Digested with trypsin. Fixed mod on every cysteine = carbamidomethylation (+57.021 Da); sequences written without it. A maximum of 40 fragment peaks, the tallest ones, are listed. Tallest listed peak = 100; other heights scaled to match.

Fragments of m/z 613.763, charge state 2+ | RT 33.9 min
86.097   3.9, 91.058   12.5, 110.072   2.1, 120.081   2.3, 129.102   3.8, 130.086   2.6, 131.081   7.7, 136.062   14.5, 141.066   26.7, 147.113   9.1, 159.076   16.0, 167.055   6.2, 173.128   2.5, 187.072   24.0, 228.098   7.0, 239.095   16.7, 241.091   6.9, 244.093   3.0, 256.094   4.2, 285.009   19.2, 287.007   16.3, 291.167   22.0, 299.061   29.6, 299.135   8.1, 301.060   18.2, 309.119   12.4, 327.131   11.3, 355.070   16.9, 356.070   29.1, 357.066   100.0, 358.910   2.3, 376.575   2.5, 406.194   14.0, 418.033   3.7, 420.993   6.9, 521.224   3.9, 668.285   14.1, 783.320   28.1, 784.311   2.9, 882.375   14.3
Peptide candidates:
#1 ADGTVDFDDGSK - firm
Elemental formula: C50H75N13O23; Cleavages seen: 9 of 11; Stretches of unproven order: A1-D2, G10-S11
Assigned peaks:
120.081 → F immonium
129.102 → y1-H2O
130.086 → y1-NH3
147.113 → y1
159.076 → a2
187.072 → b2
244.093 → b3
291.167 → y3
327.131 → b4-H2O
406.194 → y4
521.224 → y5
668.285 → y6
783.320 → y7
882.375 → y8